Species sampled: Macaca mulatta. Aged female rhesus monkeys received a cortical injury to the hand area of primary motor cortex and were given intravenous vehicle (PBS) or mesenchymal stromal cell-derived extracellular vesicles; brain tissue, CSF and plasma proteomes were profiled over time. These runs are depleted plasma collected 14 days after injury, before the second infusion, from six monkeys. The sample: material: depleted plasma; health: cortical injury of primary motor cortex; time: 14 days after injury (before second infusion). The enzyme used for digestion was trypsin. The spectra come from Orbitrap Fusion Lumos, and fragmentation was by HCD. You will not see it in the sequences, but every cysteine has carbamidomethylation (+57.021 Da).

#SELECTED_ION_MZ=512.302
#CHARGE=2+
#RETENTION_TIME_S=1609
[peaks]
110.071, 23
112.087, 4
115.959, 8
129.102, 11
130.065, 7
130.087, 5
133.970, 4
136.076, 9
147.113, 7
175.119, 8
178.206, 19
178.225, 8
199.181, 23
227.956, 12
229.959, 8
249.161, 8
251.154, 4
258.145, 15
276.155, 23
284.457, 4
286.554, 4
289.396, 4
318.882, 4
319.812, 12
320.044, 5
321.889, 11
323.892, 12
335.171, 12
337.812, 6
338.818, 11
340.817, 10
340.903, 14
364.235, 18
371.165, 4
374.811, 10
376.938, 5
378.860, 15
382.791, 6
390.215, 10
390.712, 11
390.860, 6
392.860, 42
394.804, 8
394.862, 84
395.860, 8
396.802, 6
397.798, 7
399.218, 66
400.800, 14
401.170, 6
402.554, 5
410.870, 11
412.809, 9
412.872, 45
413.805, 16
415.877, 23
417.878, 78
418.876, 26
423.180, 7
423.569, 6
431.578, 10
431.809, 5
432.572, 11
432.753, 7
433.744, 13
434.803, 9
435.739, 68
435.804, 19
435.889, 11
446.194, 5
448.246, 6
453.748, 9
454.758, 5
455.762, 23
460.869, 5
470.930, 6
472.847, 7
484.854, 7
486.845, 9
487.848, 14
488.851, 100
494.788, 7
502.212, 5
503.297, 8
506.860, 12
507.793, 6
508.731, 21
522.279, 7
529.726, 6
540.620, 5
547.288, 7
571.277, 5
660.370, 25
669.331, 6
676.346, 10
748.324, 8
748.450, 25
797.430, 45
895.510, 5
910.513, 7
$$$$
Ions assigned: 147.113: y1 | 276.155: y2 | 547.288: y4 | 660.370: y5 | 797.430: y6 | 399.218: y6^2+ | 910.513: y7 | 455.762: y7^2+ | 364.235: b3 | 748.450: b6 | 129.102: y1-H2O | 130.087: y1-NH3 | 258.145: y2-H2O | 390.215: y6-H2O^2+ | 199.181: a2 | 503.297: parent-H2O^2+ | 522.279: internal HIRD | 110.071: immonium H | 112.087: immonium R-NH3
Candidate sequences:
#1 LLHIRDEK [99%]
Chemical formula: C45H78N14O13
Theoretical neutral mass: 1022.5873 Da
Share of listed intensity explained: 25%
Cleavages seen: 6 of 7